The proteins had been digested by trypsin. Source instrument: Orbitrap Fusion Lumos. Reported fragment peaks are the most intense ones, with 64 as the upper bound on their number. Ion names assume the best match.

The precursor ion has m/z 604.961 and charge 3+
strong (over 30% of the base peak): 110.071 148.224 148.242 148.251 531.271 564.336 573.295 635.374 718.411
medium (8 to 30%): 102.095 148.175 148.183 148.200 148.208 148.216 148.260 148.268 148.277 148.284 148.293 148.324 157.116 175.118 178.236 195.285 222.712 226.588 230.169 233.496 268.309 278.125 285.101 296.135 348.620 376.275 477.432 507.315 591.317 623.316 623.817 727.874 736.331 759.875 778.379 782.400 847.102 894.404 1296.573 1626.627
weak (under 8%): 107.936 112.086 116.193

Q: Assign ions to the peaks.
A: y1 +K[+229.1629] at 376.275, y2 +M at 507.315, y3 +G at 564.336, y4 +A at 635.374, y10++ at 623.316, b3 +SAH at 296.135, b8 at 736.331, b10 +SA at 894.404, y5-CH4SO at 718.411, y10-CH4SO++ at 591.317, b3-H2O at 278.125, imm(H) at 110.071, whole tag at 230.169, y10++ 13C at 623.817

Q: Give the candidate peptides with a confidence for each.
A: {"SAHGTNPASAHM[+15.9949]AGMK[+229.1629]": 0.99}

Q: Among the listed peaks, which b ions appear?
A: b3, b8 and b10.

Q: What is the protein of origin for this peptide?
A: Glycine cleavage system P protein (GLDC, A0ABI7X759), residues 648 to 663.

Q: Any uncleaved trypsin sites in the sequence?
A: None.